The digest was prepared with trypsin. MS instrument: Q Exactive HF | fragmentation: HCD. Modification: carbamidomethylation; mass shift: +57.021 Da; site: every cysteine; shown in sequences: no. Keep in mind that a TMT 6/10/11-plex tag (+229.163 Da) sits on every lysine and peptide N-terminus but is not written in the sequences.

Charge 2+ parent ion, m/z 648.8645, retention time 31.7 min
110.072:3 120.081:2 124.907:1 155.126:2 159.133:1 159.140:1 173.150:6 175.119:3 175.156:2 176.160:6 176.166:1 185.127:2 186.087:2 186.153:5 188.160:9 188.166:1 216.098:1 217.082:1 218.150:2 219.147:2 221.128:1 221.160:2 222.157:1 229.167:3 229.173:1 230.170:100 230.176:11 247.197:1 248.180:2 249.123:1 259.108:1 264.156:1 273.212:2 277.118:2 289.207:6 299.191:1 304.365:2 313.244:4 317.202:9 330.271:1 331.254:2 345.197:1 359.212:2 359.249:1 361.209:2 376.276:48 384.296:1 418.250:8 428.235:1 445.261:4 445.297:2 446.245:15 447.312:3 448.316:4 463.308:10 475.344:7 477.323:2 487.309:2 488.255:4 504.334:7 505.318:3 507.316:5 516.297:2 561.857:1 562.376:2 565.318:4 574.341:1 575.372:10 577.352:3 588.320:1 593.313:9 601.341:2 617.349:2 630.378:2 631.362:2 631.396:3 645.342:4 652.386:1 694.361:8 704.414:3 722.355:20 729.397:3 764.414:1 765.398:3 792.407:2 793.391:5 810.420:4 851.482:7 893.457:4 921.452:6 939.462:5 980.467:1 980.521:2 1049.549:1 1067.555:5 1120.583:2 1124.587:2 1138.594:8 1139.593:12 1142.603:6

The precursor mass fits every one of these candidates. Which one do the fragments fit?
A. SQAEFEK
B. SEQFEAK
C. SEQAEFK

Candidate A, SQAEFEK.

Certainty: 0.95
Matched peaks: 376.276: y1, 505.318: y2, 652.386: y3, 980.521: y6, 317.202: b1, 445.261: b2, 516.297: b3, 645.342: b4, 792.407: b5, 921.452: b6, 359.249: y1-NH3, 487.309: y2-H2O, 428.235: b2-NH3, 289.207: a1, 617.349: a4, 764.414: a5, 893.457: a6, 120.081: Imm-F, 230.170: cleaved tag